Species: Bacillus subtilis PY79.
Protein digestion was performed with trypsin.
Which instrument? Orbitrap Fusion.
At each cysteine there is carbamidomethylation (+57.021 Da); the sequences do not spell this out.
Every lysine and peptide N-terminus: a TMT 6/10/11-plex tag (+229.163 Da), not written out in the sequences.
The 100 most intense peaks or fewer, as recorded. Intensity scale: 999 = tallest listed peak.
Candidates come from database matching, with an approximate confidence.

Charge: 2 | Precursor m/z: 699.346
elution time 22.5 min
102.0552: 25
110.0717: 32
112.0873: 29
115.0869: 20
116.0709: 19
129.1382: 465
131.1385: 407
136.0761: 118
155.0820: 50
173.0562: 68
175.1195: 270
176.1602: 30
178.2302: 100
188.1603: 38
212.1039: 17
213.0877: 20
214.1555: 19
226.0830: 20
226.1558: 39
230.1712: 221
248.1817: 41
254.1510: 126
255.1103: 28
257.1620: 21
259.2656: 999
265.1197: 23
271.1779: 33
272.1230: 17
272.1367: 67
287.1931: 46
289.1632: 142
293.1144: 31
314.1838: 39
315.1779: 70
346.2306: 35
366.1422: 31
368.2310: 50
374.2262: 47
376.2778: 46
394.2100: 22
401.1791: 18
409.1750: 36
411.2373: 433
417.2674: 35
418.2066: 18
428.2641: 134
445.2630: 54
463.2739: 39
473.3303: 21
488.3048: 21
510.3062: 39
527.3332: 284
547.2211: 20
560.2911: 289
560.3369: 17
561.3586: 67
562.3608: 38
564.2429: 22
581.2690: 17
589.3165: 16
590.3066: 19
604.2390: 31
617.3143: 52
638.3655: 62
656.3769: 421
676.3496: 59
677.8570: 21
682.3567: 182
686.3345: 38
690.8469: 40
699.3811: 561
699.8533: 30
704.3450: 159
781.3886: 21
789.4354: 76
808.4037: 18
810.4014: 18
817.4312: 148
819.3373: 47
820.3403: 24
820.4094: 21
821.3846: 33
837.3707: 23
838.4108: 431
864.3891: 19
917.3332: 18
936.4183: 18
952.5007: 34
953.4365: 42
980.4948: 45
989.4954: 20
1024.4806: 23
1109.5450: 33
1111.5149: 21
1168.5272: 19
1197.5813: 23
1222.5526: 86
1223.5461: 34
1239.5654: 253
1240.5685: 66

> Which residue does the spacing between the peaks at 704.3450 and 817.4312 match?
The observed gap, 113.0862, agrees with the residue mass of leucine or isoleucine (L/I), 113.0841.

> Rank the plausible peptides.
#1 GSAN[+0.9840]GSLYENR 0.99

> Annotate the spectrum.
reporter ion = 129.1382, y(7) = 838.4108, reporter ion = 131.1385, b(4) = 560.2911, y(1) = 175.1195, tag ion = 230.1712, b(6) = 704.3450, b(7) = 817.4312, y(2) = 289.1632, imm. Y = 136.0761, a(7) = 789.4354, y(2)-NH3 = 272.1367, y(5)-H2O = 676.3496, b(3) = 445.2630, b(5) = 617.3143, b(2) = 374.2262, b(1) = 287.1931, b(8) = 980.4948, y(8) = 953.4365, b(6)-H2O = 686.3345, a(2) = 346.2306, a(3) = 417.2674, a(8) = 952.5007, y(7)-NH3 = 821.3846, b(9) = 1109.5450, imm. R-NH3 = 112.0873, imm. E = 102.0552, y(9) = 1024.4806, y(4)-NH3 = 564.2429, y(6) = 781.3886, y(10) = 1111.5149, y(3)-NH3 = 401.1791, y(8)-NH3 = 936.4183, y(3) = 418.2066, y(4) = 581.2690, a(5) = 589.3165